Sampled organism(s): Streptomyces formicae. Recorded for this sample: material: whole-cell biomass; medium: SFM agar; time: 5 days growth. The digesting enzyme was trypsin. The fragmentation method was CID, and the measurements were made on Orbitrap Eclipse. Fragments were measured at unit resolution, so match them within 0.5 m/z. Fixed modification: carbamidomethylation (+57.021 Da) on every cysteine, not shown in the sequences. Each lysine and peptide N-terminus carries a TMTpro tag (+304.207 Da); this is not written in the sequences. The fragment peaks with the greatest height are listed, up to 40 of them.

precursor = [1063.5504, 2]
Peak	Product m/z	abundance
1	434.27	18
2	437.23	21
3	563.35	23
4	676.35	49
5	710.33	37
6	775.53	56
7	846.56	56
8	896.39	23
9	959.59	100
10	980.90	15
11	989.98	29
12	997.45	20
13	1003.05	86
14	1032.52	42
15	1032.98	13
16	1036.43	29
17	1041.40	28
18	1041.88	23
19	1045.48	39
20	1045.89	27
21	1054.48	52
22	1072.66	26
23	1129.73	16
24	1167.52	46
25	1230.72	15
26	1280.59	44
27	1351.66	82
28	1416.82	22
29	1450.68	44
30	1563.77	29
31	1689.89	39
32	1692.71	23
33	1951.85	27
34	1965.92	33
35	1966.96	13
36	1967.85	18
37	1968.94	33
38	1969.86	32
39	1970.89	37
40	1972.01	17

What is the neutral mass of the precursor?
Take the m/z, subtract 1.00728, multiply what remains by 2, and you get 2125.086 Da.

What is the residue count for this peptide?
The peptide is 17 residues long.

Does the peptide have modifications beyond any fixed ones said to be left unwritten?
No, none.

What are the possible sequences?
EELVALLGTGEGTDFDR, 99%

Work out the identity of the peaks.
{"434.27": "b_1", "437.23": "y_3", "563.35": "b_2", "676.35": "b_3", "710.33": "y_6", "775.53": "b_4", "846.56": "b_5", "896.39": "y_8", "959.59": "b_6", "997.45": "y_9", "1036.43": "y_10-H2O", "1054.48": "y_10", "1072.66": "b_7", "1129.73": "b_8", "1167.52": "y_11", "1230.72": "b_9", "1280.59": "y_12", "1351.66": "y_13", "1416.82": "b_11", "1450.68": "y_14", "1563.77": "y_15", "1689.89": "b_14", "1692.71": "y_16", "1951.85": "b_16"}

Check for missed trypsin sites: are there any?
No.

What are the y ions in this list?
y3, y6, y8, y9, y10, y11, y12, y13, y14, y15 and y16.

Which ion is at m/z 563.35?
The ion b_2 accounts for m/z 563.35: the first 2 residues (EE), charge 1+.